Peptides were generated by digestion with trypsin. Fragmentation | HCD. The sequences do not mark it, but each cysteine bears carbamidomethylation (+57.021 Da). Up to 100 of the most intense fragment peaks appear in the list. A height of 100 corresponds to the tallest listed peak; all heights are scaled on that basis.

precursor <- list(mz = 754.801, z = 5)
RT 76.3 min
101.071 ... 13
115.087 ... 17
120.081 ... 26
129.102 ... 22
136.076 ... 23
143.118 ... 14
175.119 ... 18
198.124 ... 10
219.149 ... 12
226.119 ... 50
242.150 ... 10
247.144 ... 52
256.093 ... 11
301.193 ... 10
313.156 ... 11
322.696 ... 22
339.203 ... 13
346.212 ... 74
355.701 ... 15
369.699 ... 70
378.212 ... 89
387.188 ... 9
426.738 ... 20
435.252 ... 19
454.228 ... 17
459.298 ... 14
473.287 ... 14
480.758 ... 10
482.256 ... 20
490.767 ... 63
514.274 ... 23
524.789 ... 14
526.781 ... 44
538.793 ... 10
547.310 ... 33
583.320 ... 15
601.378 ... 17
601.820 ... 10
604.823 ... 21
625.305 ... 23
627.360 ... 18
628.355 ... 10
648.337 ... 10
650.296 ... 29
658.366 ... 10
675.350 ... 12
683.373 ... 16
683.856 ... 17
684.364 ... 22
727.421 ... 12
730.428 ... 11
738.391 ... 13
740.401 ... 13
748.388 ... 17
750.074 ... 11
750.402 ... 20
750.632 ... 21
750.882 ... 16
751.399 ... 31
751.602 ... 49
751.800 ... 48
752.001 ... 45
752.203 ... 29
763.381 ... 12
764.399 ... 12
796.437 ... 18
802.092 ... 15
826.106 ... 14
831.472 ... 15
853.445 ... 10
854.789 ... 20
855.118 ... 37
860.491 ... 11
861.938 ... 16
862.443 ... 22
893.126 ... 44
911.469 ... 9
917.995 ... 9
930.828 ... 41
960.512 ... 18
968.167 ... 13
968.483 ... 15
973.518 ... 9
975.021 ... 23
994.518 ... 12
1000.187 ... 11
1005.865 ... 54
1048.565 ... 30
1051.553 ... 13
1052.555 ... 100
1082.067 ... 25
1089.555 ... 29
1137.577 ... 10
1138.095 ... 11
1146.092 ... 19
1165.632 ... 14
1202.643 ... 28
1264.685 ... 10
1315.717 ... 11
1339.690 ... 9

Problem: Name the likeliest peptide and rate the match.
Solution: KGRGDIQPQLDSALQDVNDKYLLLEETEKQAVR (99%)

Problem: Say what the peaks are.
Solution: 101.071 is imm Q; 136.076 is imm Y; 175.119 is y1; 198.124 is int(QP-CO); 226.119 is int(QP); 242.150 is int(IQ); 301.193 is y5++; 339.203 is int(IQP); 369.699 is b7-NH3++; 378.212 is b7++; 387.188 is int(LDSA); 426.738 is b8++; 454.228 is int(DIQP); 473.287 is y4; 480.758 is y8++; 482.256 is b9-NH3++; 490.767 is b9++; 514.274 is b5; 538.793 is b10-NH3++; 547.310 is b10++; 601.378 is y5; 601.820 is y10++; 604.823 is b11++; 627.360 is b6; 648.337 is b12++; 658.366 is y11++; 675.350 is b13-NH3++; 683.373 is y17+++; 683.856 is b13++; 684.364 is b13++ M+1; 730.428 is y6; 738.391 is b7-NH3; 740.401 is b14++; 751.399 is precursor-NH3^5; 751.602 is precursor-NH3^5 M+1; 751.800 is precursor-NH3^5 M+2; 752.001 is precursor-NH3^5 M+3; 764.399 is y19+++; 796.437 is y13++; 802.092 is y20+++; 831.472 is y7; 853.445 is b16-NH3++; 854.789 is y22+++; 855.118 is y22+++ M+1; 860.491 is y14++; 861.938 is b16++; 862.443 is b16++ M+1; 893.126 is y23+++; 911.469 is b17++; 917.995 is y15++; 930.828 is y24+++; 960.512 is y8; 968.483 is b18++; 973.518 is y25+++; 975.021 is y16++; 1005.865 is y26+++; 1048.565 is y27+++; 1082.067 is y18++; 1089.555 is y9; 1137.577 is y19-NH3++; 1146.092 is y19++; 1202.643 is y10; 1315.717 is y11

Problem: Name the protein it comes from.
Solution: Protein MTSS 1 (MTSS1, O43312), residues 153 to 185.

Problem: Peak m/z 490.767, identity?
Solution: The ion observed at m/z 490.767 is b9++. It represents the first 9 residues (KGRGDIQPQ), charge 2+.